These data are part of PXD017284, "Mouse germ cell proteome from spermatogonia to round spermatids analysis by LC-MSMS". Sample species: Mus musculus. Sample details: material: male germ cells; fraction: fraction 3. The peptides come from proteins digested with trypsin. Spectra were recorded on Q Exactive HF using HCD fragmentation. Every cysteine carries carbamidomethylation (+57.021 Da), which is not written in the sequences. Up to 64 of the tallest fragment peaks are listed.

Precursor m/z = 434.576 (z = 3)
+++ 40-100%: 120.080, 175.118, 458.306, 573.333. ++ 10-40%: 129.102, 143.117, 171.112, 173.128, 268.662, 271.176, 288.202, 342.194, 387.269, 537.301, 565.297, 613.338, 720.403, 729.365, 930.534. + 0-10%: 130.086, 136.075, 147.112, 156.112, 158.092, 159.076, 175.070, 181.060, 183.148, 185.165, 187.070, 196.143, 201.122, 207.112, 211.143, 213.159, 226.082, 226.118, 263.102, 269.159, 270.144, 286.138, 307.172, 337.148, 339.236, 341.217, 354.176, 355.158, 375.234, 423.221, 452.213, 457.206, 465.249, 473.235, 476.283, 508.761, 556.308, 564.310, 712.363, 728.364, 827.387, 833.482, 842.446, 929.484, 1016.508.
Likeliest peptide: QDKPLFDAVIR
Assignment confidence: very high, 99%
Share of listed intensity explained: 63%; Species: Mus musculus; Observed mass: 1300.706 Da; Stretches of unproven order: Q1-K3
Fragment ions:
120.08 imm F
158.09 y1-NH3
159.08 DA-CO internal
175.12 y1
183.15 PL-CO internal
185.17 VI-CO internal
187.07 DA internal
211.14 PL internal
213.16 VI internal
226.08 b2-H2O
226.12 b4-H2O^2
263.10 FD internal
271.18 y2-NH3
286.14 DAV internal
288.20 y2
339.24 KPL internal
354.18 b3-H2O
355.16 b3-NH3
387.27 y3
452.21 b4-NH3
458.31 y4
473.24 PLFD internal
556.31 y5-NH3
564.31 b10^2
565.30 b5-NH3
573.33 y5
712.36 b6-NH3
720.40 y6
827.39 b7-NH3
833.48 y7
930.53 y8
Another precursor seems to contribute: GLLSSLDHTSIR/3 at m/z 433.57, with b2 171.11, y3 375.23, y4 476.28, y5 613.34, y6 728.36